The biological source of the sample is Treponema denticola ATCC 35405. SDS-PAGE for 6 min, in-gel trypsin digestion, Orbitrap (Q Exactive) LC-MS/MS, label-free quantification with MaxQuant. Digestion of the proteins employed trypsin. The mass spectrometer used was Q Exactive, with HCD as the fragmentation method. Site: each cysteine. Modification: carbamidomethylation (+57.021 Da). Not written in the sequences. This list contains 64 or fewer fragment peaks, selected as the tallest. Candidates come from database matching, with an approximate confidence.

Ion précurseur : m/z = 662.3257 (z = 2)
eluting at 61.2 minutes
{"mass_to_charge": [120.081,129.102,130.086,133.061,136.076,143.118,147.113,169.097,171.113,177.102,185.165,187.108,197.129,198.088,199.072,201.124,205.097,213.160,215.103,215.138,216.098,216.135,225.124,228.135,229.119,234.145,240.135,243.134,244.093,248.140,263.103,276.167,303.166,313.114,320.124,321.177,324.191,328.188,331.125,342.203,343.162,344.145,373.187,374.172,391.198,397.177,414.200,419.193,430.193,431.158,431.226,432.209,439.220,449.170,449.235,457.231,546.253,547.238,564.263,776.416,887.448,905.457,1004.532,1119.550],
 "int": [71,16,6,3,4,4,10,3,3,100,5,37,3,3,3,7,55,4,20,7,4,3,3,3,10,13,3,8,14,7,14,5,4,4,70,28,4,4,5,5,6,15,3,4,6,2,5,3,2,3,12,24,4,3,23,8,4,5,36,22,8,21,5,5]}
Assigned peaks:
  147.11 y1
  234.15 y2
  321.18 y3
  449.24 y4
  564.26 y5
  776.42 y7
  905.46 y8
  1004.53 y9
  1119.55 y10
  205.10 b2
  320.12 b3
  419.19 b4
  129.10 y1-H2O
  130.09 y1-NH3
  216.14 y2-H2O
  303.17 y3-H2O
  431.23 y4-H2O
  432.21 y4-NH3
  546.25 y5-H2O
  547.24 y5-NH3
  887.45 y8-H2O
  177.10 a2
  391.20 a4
  185.17 internal-LV-CO
  187.11 internal-DV-CO
  198.09 internal-QS-H2O
  201.12 internal-VE-CO
  213.16 internal-LV
  215.10 internal-DV
  215.14 internal-EL-CO
  216.10 internal-QS
  225.12 internal-EL-H2O
  229.12 internal-VE
  243.13 internal-EL
  244.09 internal-DQ
  263.10 internal-FD
  313.11 internal-DQS-H2O
  324.19 internal-VEL-H2O
  328.19 internal-LVD
  331.13 internal-DQS
  342.20 internal-VEL
  343.16 internal-VDQ
  344.15 internal-DVE
  430.19 internal-VDQS
  457.23 internal-DVEL
  120.08 Imm-F
Candidate: GFDVELVDQSSK
ID confidence: confident, 99%
Mods: none; Formula: C57H90N14O22; Bond coverage: 9 of 11; Protein match: Small ribosomal subunit protein uS10 (rpsJ, Q73PN2); Organism: Treponema denticola; Precursor neutral mass: 1322.637 Da; Residues the ladder does not order: G1-F2, L6-V7